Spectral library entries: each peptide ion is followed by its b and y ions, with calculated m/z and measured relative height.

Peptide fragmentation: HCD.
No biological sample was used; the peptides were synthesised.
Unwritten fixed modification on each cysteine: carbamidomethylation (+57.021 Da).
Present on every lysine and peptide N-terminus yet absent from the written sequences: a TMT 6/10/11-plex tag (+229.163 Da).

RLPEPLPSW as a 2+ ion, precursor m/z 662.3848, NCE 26
205.097; 80 (y1)
292.129; 150 (y2)
363.229; 130 (b4²⁺)
386.271; 60 (b1)
389.182; 999 (y3)
411.755; 90 (b5²⁺)
468.297; 529 (b6²⁺)
499.355; 80 (b2)
502.266; 30 (y4)
516.824; 260 (b7²⁺)
560.340; 450 (b8²⁺)
599.319; 160 (y5)
725.451; 360 (b4)
822.503; 20 (b5)
825.414; 60 (y7)
935.588; 839 (b6)
938.498; 40 (y8)
1119.672; 60 (b8)

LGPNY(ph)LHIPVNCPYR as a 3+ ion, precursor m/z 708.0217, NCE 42
175.119; 160 (y1)
343.254; 220 (b1)
400.276; 230 (b2)
435.235; 130 (y3)
552.776; 70 (b7²⁺)
595.266; 50 (y4)
611.371; 589 (b4)
709.309; 100 (y5)
808.377; 80 (y6)
854.401; 589 (b5)
905.430; 999 (y7)
967.485; 400 (b6)
1018.514; 150 (y8)
1155.573; 60 (y9)

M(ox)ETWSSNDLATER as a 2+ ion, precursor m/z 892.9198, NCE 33
175.119; 500 (y1)
377.206; 143 (b1)
405.209; 71 (y3)
476.246; 71 (y4)
506.248; 71 (b2)
589.330; 999 (y5)
607.296; 71 (b3)
818.400; 428 (y7)
905.432; 71 (y8)
992.464; 143 (y9)
1178.544; 143 (y10)
1196.509; 143 (b8)
1279.591; 143 (y11)
1408.634; 71 (y12)

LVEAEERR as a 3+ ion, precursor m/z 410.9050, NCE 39
166.114; 290 (y2²⁺)
175.119; 999 (y1)
230.635; 569 (y3²⁺)
330.675; 390 (y5²⁺)
331.220; 70 (y2)
343.254; 539 (b1)
395.196; 70 (y6²⁺)
442.323; 460 (b2)
444.730; 210 (y7²⁺)
460.263; 60 (y3)
528.798; 40 (b7²⁺)
571.365; 350 (b3)
642.402; 130 (b4)
660.342; 40 (y5)
771.445; 90 (b5)
789.385; 40 (y6)
888.453; 20 (y7)
900.488; 30 (b6)

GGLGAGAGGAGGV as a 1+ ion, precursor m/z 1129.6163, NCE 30
232.129; 30 (y3)
287.192; 150 (b1)
303.166; 30 (y4)
344.213; 250 (b2)
360.188; 40 (y5)
417.209; 70 (y6)
457.297; 629 (b3)
488.246; 30 (y7)
514.319; 659 (b4)
545.268; 100 (y8)
585.356; 879 (b5)
616.305; 50 (y9)
642.377; 799 (b6)
673.326; 120 (y10)
713.414; 999 (b7)
770.436; 539 (b8)
786.410; 40 (y11)
827.457; 669 (b9)
843.432; 70 (y12)
898.494; 799 (b10)
955.516; 430 (b11)
1012.537; 340 (b12)

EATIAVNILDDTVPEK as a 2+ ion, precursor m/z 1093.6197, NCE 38
359.213; 280 (b1)
376.276; 370 (y1)
430.250; 270 (b2)
505.318; 50 (y2)
531.298; 589 (b3)
602.371; 999 (y3)
644.382; 430 (b4)
701.440; 80 (y4)
715.419; 619 (b5)
802.487; 70 (y5)
814.487; 260 (b6)
917.514; 50 (y6)
928.530; 300 (b7)
1032.541; 30 (y7)
1041.614; 90 (b8)
1145.625; 30 (y8)
1154.698; 20 (b9)
1258.709; 10 (y9)
1269.725; 30 (b10)
1372.752; 10 (y10)
1384.752; 40 (b11)
1485.800; 10 (b12)